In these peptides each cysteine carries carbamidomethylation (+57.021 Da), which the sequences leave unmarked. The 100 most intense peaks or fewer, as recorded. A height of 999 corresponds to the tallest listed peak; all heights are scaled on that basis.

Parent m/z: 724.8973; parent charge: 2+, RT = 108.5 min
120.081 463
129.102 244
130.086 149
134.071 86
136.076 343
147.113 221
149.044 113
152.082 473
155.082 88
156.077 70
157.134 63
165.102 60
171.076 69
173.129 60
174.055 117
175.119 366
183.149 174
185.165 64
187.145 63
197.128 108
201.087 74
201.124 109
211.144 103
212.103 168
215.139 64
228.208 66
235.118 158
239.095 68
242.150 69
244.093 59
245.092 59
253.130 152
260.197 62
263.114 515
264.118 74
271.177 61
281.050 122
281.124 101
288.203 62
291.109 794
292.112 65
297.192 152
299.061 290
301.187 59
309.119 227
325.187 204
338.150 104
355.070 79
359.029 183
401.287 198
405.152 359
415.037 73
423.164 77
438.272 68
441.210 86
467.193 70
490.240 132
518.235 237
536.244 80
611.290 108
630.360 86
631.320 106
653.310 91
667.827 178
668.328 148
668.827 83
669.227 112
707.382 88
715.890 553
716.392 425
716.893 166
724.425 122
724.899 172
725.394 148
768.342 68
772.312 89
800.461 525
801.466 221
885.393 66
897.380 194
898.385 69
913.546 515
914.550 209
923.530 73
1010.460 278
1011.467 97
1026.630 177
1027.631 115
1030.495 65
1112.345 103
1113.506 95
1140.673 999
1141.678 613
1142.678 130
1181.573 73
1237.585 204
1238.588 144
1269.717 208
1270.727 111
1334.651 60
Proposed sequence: (ac)-HENIIGINDIIR (confidence 90%)
Chemical formula: C63H105N19O20
Theoretical neutral mass: 1447.7783 Da
Matched intensity: 51%
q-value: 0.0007
Organism: Homo sapiens
Fragment annotation: a1 = 152.082; y1 = 175.119; internal-EN = 244.093; y2-NH3 = 271.177; a2 = 281.124; y2 = 288.203; b2-H2O = 291.109; b2-H2O M+1 = 292.112; b2 = 309.119; y3 = 401.287; b3-H2O = 405.152; b3 = 423.164; b4-H2O = 518.235; b4 = 536.244; y5 = 630.360; b5-H2O = 631.320; prec-H2O^2 = 715.890; prec-H2O^2 M+1 = 716.392; prec-H2O^2 M+2 = 716.893; prec^2 = 724.899; prec^2 M+1 = 725.394; y7 = 800.461; y7 M+1 = 801.466; y8 = 913.546; y8 M+1 = 914.550; y9 = 1026.630; y9 M+1 = 1027.631; b9-H2O = 1030.495; y10 = 1140.673; y10 M+1 = 1141.678; y10 M+2 = 1142.678; y11 = 1269.717; y11 M+1 = 1270.727

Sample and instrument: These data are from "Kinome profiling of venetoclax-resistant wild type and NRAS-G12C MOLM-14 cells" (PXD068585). Sample: Homo sapiens. The sample: strain: MOLM-14; material: cells; genotype: NRAS G12C; extract: multiplexed kinase inhibitor bead enrichment. The digestion used trypsin. Instrument = Q Exactive HF; fragmentation = HCD.